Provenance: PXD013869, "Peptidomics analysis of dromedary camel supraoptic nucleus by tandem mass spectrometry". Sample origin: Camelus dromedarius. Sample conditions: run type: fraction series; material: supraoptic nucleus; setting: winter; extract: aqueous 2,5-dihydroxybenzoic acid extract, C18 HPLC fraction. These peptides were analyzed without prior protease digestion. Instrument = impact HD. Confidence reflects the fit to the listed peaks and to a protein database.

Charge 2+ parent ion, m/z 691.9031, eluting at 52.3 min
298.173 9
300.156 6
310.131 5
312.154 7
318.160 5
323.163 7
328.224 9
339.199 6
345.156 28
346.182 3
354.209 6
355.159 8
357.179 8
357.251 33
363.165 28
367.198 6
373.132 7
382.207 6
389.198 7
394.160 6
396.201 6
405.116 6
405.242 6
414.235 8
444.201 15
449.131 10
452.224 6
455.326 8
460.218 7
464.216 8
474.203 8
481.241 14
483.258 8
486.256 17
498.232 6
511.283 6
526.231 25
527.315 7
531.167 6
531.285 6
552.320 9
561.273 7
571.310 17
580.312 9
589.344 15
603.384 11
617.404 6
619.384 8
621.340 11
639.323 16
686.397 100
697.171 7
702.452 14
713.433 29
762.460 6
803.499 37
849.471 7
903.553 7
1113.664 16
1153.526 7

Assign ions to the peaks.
{"603.384": "y5", "702.452": "y6", "803.499": "y7", "1113.664": "y10", "367.198": "b4", "481.241": "b5", "580.312": "b6", "328.224": "y3-H2O", "464.216": "b5-NH3"}

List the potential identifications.
PTAPNVTVTRLTL [99%]

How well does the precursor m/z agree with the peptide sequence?
Against the calculated m/z of 691.9037, the error is -0.9 ppm.

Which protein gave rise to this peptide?
Rho GDP-dissociation inhibitor 2 (Cadr_000029217, A0A5N4C5V8), residues 148 to 160.

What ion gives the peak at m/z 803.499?
The signal at m/z 803.499 is annotated y7: the last 7 residues (TVTRLTL), charge 1+.

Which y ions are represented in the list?
y5, y6, y7 and y10.